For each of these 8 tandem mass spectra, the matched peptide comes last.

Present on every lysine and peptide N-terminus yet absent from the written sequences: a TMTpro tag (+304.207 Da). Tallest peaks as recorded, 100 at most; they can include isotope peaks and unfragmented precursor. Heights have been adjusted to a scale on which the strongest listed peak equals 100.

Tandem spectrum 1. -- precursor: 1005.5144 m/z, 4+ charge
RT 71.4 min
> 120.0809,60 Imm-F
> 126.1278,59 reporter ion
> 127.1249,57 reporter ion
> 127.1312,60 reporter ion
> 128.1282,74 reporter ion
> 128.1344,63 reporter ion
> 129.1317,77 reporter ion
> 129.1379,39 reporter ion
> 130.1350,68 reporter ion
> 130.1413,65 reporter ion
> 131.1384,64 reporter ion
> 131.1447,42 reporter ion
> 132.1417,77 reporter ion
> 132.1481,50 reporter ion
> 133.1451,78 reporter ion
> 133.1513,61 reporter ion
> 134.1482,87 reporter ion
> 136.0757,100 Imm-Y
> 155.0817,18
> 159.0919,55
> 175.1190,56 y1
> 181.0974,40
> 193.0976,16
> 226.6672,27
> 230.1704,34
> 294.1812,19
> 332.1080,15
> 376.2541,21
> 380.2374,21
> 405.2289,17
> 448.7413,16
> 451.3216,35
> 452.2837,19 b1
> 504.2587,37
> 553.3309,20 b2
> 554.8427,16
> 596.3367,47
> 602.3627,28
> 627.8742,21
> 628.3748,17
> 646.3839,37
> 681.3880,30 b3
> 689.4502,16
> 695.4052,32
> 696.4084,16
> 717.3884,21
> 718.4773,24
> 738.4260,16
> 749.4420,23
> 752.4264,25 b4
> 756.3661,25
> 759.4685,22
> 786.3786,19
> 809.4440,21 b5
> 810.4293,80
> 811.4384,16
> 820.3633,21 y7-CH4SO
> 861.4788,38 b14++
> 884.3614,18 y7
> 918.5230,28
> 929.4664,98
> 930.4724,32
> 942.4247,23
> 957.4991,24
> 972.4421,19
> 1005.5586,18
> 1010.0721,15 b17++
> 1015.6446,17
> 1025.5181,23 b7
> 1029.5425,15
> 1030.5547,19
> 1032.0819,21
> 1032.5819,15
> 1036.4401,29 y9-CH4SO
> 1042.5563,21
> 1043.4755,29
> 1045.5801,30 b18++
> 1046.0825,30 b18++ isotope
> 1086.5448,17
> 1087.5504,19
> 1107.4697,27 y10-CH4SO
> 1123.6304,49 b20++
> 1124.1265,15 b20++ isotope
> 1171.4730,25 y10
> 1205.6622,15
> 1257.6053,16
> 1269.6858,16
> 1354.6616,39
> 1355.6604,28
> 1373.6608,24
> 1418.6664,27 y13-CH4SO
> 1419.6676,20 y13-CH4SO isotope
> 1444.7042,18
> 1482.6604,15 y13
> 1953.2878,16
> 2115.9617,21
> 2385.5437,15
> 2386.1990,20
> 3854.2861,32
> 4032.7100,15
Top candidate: FTQAGSEVSALLGRIPSAVGYQPTLATDM[Oxidation]GTM[Oxidation]QER - near certain, 99%
PTMs: oxidation on M29 and oxidation on M32
Cleavages seen: 14 of 34
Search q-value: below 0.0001
Protein match: ATP synthase F(1) complex subunit beta, mitochondrial (ATP5F1B, P06576)
Position in protein: 311-345

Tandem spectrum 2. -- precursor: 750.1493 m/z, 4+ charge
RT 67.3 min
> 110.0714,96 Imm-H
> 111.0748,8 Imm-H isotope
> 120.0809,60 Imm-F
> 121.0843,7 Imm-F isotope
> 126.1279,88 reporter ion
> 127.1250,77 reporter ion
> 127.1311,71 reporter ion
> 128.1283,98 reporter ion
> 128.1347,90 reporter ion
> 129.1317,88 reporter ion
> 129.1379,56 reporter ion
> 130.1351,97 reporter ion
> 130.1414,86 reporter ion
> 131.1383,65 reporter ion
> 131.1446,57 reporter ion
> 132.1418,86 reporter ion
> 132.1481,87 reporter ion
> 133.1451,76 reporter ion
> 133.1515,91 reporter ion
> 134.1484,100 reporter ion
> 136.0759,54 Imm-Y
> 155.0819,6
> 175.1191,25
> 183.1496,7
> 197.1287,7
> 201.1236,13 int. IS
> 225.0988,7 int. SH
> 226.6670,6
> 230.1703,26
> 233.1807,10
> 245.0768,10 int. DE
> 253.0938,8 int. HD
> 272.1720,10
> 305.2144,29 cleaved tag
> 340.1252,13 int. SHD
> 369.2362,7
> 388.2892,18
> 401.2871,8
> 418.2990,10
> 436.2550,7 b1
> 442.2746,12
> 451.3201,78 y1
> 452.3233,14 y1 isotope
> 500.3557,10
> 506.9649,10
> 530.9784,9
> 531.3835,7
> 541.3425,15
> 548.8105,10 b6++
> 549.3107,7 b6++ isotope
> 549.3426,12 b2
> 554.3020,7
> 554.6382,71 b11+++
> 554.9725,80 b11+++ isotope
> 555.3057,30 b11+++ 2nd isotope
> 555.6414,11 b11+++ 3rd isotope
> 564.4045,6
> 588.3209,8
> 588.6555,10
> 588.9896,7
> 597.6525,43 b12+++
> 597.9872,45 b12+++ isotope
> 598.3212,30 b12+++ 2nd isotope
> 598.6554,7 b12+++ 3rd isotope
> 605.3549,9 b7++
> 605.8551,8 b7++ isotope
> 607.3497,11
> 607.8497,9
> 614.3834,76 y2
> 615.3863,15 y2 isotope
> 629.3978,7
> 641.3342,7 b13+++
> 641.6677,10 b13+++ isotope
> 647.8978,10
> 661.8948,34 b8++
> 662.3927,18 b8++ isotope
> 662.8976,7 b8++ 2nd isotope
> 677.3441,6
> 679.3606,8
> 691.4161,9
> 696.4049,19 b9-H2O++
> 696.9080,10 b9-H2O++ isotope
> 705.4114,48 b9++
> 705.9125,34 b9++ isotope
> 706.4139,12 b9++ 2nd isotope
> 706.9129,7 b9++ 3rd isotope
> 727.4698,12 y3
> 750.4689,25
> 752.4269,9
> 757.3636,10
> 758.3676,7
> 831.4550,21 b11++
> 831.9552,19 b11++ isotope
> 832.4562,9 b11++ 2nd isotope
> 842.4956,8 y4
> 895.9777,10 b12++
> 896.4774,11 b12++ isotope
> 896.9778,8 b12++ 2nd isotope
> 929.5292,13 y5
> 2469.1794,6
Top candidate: MIIYRDLISHDEMFSDIYK - near certain, 99%
PTMs: only the fixed ones
Cleavages seen: 14 of 18
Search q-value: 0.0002
Protein match: Translationally-controlled tumor protein (TPT1, P13693)
Position in protein: 1-19

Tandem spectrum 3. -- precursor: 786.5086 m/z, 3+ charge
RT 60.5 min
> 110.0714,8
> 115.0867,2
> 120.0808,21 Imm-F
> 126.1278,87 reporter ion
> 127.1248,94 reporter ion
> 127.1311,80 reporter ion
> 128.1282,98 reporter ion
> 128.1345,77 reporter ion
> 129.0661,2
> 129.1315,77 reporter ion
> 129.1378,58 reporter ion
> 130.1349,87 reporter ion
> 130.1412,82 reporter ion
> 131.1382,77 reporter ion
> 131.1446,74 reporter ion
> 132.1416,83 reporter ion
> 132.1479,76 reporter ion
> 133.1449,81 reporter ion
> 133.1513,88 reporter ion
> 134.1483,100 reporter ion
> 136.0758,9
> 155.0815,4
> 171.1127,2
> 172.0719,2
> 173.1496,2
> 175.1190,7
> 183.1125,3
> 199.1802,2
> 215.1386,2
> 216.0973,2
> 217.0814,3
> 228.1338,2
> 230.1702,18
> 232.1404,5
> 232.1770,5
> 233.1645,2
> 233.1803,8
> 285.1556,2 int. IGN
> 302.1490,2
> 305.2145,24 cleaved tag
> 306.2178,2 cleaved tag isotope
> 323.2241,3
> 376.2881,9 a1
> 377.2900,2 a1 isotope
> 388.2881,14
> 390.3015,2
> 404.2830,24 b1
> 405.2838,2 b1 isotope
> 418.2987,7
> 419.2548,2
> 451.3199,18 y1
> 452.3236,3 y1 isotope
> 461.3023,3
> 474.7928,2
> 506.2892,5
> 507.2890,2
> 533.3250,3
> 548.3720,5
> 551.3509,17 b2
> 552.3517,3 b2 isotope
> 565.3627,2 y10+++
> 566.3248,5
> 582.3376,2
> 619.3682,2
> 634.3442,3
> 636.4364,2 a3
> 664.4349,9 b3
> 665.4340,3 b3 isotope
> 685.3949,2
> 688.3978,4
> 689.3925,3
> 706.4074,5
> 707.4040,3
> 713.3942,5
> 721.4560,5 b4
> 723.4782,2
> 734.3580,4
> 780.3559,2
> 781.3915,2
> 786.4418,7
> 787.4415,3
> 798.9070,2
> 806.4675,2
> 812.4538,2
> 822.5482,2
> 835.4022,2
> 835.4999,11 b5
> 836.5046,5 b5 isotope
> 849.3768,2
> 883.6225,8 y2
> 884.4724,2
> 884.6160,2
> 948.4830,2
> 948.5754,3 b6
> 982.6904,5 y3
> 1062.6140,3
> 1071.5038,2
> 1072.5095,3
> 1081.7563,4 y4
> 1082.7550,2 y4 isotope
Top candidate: VFIGNLNTLVVKK - near certain, 99%
PTMs: only the fixed ones
Cleavages seen: 10 of 12
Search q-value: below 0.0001

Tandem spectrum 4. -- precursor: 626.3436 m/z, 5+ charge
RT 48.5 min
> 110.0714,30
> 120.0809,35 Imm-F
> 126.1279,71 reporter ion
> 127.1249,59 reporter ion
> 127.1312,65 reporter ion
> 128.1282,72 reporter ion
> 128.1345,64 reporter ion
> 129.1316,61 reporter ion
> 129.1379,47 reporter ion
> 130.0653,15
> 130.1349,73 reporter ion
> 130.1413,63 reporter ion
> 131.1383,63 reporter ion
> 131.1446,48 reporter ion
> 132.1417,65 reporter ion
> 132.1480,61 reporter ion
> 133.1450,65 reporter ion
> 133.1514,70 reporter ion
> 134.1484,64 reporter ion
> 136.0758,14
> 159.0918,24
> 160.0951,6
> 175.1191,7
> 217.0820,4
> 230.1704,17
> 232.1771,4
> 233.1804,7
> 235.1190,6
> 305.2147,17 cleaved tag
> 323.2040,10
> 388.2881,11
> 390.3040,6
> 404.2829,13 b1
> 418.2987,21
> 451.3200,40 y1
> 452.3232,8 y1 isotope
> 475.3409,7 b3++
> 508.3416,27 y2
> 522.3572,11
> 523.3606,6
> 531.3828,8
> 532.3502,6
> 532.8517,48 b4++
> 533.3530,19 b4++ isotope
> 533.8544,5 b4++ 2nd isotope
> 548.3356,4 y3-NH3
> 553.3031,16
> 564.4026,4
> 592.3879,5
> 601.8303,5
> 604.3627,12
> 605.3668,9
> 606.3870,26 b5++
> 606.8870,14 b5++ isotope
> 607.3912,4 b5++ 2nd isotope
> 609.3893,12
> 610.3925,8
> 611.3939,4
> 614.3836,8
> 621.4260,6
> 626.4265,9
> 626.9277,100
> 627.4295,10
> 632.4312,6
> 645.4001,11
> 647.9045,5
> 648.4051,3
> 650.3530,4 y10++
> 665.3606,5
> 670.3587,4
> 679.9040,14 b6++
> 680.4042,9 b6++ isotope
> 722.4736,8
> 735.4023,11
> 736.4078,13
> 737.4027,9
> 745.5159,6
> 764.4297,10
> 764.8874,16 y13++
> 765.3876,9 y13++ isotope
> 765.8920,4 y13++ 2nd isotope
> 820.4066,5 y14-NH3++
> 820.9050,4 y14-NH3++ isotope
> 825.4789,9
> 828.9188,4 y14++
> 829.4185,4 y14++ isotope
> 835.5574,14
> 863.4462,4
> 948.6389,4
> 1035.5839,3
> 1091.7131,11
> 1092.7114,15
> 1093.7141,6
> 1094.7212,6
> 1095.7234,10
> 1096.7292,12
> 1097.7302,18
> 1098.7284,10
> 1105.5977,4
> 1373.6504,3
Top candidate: VIKDFM[Oxidation]IQGGDFTRGDGTGGK - near certain, 99%
PTMs: oxidation on M6
Cleavages seen: 10 of 20
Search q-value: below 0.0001
Protein match: Peptidyl-prolyl cis-trans isomerase B (PPIB, P23284)
Position in protein: 96-116

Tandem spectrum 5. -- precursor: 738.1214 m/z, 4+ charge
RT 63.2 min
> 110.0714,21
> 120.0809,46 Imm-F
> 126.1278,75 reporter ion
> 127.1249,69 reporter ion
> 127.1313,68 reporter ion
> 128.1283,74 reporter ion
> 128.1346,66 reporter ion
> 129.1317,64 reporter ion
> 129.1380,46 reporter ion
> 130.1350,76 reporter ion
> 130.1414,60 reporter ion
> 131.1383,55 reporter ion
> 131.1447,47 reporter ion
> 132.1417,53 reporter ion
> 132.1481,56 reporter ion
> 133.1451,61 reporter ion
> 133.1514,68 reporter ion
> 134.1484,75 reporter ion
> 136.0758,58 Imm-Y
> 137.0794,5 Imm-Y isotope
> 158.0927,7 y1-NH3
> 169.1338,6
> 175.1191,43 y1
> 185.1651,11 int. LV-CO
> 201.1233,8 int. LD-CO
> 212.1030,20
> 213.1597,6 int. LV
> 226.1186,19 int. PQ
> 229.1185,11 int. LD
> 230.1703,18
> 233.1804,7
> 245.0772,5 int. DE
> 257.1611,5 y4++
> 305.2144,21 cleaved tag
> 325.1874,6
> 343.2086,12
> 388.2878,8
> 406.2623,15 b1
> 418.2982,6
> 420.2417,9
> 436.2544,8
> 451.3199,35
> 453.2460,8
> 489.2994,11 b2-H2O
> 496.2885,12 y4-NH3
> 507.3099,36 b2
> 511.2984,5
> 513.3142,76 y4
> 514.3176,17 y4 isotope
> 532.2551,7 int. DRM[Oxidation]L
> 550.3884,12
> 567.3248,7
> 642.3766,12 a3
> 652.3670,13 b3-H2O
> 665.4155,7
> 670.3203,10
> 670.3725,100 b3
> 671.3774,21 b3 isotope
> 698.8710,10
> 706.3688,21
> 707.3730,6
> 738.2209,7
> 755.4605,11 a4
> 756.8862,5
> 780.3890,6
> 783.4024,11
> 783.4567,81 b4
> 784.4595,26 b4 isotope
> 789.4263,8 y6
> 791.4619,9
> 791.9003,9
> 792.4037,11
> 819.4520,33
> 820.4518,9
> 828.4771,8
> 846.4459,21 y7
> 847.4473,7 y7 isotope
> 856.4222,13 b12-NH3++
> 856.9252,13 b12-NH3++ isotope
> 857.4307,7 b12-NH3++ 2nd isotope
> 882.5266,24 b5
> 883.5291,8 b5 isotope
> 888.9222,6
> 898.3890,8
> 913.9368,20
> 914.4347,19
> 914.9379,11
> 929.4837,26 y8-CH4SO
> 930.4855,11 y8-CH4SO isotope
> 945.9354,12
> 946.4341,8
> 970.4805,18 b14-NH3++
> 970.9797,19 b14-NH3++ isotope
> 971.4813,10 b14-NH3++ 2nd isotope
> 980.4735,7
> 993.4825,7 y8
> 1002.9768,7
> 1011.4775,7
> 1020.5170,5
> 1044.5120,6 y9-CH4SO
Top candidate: TTYLVLDEADRM[Oxidation]LDM[Oxidation]GFEPQIR - near certain, 99%
PTMs: oxidation on M12 and oxidation on M15
Cleavages seen: 10 of 21
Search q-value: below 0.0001
Protein match: Probable ATP-dependent RNA helicase DDX5 (DDX5, P17844)
Position in protein: 242-263

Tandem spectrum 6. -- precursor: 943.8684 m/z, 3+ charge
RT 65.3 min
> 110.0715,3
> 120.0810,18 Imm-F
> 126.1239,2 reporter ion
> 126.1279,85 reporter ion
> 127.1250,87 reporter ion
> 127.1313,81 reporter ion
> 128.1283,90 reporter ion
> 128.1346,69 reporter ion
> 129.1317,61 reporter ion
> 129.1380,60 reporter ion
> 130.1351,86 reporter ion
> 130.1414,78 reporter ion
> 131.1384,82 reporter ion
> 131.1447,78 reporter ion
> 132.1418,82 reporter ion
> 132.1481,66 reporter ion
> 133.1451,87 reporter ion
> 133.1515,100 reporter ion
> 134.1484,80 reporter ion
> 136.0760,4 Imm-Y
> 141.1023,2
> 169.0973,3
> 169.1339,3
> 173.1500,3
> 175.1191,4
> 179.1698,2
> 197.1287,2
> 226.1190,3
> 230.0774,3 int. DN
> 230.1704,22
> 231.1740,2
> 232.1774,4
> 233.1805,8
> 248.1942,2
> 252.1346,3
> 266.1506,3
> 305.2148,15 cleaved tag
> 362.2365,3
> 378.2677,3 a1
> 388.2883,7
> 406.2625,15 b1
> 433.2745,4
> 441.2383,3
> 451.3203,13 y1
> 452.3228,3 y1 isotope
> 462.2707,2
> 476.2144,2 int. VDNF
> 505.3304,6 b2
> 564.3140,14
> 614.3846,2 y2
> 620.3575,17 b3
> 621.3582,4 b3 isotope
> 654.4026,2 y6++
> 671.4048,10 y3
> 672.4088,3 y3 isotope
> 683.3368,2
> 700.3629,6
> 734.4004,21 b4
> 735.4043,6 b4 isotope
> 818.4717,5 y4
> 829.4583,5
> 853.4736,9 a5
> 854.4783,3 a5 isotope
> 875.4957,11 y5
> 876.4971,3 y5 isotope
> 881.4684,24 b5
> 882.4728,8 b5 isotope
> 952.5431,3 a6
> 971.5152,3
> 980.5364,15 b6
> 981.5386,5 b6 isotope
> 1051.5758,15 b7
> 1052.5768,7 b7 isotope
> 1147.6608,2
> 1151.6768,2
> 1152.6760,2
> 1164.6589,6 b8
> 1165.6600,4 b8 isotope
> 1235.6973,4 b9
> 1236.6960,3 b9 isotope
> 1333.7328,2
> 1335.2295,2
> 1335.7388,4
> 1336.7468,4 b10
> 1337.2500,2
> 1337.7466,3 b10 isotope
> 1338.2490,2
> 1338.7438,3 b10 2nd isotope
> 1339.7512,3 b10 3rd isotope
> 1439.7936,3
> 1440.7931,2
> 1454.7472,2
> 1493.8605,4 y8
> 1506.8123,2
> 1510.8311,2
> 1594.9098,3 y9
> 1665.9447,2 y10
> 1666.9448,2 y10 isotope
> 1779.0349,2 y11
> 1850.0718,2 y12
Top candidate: TVDNFVALATGEKGFGYK - near certain, 99%
PTMs: only the fixed ones
Cleavages seen: 16 of 17
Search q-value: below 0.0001
Protein match: Peptidyl-prolyl cis-trans isomerase B (PPIB, P23284)
Position in protein: 72-89

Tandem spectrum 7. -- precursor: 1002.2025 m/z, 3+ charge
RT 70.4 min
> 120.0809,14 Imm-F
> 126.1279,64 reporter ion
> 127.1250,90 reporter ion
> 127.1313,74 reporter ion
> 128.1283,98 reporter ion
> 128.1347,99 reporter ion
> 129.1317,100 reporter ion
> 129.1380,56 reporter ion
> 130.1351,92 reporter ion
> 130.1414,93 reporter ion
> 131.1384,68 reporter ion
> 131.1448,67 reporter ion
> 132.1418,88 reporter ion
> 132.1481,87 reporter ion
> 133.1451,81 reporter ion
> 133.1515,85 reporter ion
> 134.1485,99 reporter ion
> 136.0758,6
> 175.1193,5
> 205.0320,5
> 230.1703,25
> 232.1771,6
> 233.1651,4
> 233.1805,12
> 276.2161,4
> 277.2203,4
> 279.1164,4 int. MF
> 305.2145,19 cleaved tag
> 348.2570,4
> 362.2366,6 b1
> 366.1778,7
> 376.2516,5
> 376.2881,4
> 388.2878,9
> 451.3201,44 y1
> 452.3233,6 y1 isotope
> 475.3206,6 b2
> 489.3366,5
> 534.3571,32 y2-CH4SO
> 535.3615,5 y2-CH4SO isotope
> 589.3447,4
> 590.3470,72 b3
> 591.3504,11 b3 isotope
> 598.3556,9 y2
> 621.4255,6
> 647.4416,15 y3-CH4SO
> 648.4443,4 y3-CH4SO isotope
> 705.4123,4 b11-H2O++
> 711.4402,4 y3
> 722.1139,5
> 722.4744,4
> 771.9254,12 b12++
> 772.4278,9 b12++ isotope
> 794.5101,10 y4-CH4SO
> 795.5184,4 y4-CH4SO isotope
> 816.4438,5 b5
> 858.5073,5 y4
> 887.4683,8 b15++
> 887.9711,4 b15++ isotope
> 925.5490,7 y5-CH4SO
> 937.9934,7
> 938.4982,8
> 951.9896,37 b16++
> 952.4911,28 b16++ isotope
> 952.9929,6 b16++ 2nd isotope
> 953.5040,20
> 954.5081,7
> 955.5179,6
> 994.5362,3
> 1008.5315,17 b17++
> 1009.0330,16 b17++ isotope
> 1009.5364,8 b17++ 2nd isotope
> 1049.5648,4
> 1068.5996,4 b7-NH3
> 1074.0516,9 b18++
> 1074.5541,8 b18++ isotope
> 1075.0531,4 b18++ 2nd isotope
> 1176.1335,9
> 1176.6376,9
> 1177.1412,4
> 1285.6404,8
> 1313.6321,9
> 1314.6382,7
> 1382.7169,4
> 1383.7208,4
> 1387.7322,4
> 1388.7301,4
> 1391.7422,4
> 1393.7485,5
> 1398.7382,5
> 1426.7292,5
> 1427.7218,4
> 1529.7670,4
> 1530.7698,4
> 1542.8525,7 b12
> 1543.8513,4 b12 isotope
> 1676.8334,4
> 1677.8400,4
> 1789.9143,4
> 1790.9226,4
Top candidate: GLDPERIIGATDSSGELMFLM[Oxidation]K - near certain, 99%
PTMs: oxidation on M21
Cleavages seen: 12 of 21
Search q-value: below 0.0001
Protein match: Chromobox protein homolog 3 (CBX3, Q13185)
Position in protein: 120-141

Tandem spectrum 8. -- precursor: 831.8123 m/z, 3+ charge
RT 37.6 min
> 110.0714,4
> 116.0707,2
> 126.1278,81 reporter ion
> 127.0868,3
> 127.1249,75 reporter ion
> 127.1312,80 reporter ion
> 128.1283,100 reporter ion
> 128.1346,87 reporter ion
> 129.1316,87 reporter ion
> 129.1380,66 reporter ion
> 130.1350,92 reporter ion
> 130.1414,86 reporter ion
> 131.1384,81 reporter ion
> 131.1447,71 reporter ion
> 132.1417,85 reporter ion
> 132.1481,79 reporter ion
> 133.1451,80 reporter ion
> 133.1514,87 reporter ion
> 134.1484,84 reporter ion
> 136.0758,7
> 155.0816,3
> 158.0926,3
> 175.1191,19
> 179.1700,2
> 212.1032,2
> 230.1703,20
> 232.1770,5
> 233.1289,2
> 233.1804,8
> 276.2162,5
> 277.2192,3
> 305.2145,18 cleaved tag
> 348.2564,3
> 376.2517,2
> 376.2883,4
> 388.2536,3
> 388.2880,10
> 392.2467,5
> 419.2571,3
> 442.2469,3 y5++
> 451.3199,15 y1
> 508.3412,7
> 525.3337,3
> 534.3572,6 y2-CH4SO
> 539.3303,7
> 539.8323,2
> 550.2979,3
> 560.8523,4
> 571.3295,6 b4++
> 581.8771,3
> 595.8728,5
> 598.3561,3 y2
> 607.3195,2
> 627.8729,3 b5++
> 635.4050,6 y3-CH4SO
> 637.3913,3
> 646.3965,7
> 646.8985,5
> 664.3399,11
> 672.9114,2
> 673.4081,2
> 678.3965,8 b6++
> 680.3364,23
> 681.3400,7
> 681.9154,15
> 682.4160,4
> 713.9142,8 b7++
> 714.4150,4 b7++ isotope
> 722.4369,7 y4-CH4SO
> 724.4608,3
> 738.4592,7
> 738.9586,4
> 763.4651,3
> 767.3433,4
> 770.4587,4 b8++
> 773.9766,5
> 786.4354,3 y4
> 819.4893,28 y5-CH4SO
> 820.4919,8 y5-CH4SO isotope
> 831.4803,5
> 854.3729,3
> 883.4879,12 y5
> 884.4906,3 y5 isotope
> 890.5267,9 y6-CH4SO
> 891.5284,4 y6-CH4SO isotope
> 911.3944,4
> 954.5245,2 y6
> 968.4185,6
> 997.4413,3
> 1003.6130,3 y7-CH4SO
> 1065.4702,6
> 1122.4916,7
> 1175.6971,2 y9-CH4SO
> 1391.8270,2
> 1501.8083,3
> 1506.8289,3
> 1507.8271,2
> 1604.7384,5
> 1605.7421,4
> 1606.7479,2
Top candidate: M[Oxidation]QKEITALAPSTM[Oxidation]K - very likely, 90%
PTMs: oxidation on M1 and oxidation on M13
Cleavages seen: 9 of 13
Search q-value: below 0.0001

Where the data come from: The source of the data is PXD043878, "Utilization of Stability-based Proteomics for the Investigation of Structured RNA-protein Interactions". The material is from Homo sapiens. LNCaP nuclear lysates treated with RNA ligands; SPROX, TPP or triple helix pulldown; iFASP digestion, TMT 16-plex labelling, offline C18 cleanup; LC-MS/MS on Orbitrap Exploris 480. Recorded for this sample: strain: LNCaP; material: nuclear lysate. Cleavage enzyme: trypsin. Setup: Orbitrap Exploris 480, HCD.